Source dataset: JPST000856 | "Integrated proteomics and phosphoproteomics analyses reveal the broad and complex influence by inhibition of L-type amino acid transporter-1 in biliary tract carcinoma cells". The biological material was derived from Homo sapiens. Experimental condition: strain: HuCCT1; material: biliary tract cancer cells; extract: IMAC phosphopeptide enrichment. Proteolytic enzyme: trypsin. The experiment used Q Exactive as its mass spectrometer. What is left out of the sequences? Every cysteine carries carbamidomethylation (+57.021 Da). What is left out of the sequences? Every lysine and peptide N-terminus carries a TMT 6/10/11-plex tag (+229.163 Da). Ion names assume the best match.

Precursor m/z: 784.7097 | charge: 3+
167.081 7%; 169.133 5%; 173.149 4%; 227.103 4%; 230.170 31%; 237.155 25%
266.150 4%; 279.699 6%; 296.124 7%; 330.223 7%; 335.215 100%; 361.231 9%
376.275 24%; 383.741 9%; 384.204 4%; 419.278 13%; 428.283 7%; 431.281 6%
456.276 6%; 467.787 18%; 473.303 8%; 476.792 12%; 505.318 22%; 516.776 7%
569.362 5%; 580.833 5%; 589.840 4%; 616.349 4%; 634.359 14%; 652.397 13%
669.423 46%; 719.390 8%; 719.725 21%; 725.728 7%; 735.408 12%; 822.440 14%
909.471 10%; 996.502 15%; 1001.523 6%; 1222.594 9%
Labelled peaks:
- 335.215: b4-98^2
- 669.423: b4-98
- 230.170: cleaved tag
- 237.155: b2^2
- 376.275: y1
- 505.318: y2
- 996.502: y7
- 634.359: y3
- 822.440: y5
- 735.408: y4
- 909.471: y6
- 1222.594: y9
- 383.741: b5-98^2
- 473.303: b2
- 516.776: b7-98^2
- 456.276: b2-17
- 569.362: b3-17
- 227.103: internal PE
- 384.204: b4^2
- 616.349: y3-18
Candidates, best first:
1) SRLT[Phospho]PVS[Phospho]PESSSTEEK, very high
PTMs: phosphorylation on T4 and phosphorylation on S7
Chemical formula: C87[13C]8H162N22[15N]2O40P2
Calculated mass: 2351.1064 Da
Error: +0.3 ppm
Explained intensity: 69%
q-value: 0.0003
From protein: Sequestosome-1 (SQSTM1, Q13501)
Protein's organism: Homo sapiens
Stretches of unproven order: S1-R2, L3-T4, P5-S7, P8-E9